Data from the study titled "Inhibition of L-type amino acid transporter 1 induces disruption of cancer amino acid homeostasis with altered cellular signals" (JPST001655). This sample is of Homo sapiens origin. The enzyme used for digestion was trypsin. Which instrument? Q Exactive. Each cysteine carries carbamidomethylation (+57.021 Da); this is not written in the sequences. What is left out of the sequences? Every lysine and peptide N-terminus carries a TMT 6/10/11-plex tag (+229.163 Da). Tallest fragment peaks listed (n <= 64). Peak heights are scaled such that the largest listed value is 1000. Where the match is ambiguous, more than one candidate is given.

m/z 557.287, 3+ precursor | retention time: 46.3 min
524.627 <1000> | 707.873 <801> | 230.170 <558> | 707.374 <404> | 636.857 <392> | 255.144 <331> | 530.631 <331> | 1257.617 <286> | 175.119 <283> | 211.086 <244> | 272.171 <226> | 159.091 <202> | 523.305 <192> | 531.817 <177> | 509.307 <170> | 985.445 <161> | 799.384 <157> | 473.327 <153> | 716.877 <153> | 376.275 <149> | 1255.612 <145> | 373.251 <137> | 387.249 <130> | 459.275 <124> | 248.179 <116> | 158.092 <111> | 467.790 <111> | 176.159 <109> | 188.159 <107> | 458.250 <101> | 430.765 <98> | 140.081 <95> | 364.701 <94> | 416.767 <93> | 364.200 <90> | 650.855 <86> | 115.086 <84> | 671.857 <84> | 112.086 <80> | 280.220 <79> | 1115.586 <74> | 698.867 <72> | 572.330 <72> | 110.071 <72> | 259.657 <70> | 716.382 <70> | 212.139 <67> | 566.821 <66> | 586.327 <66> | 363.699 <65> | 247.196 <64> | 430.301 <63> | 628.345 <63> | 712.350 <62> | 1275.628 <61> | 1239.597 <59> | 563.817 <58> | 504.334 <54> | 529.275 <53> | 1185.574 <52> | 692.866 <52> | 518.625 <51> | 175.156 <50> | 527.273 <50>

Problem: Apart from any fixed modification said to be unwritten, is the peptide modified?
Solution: Yes. What should be reported: phosphorylation on S7.

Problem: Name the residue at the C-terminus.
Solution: Arginine, written R.

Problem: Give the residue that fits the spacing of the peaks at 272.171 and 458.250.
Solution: Spacing 186.079 -> tryptophan (W), residue mass 186.079.

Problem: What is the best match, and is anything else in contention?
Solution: KGESGQS(ph)WPR
Assignment confidence: 99%

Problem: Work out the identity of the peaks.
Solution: y1 (175.119), y2 (272.171), y3 (458.250), b3++ (387.249), b4++ (430.765), b5++ (459.275), b6++ (523.305), y1-NH3 (158.092), y2-NH3 (255.144), y4-H3PO4 (527.273), y6-H3PO4 (712.350), y7-H3PO4 (799.384), y9-H3PO4 (985.445), b8-H3PO4++ (650.855), precursor-H3PO4+++ (524.627), imm(R-NH3) (112.086), imm(W) (159.091), whole tag (230.170)

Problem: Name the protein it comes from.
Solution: Prostaglandin E synthase 3 (PTGES3, Q15185), residues 79 to 88.

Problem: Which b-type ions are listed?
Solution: b3, b4, b5 and b6.

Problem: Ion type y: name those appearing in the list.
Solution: y1, y2 and y3.

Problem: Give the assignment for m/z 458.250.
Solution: The peak at m/z 458.250 comes from y3, that is, the last 3 residues (WPR), charge 1+.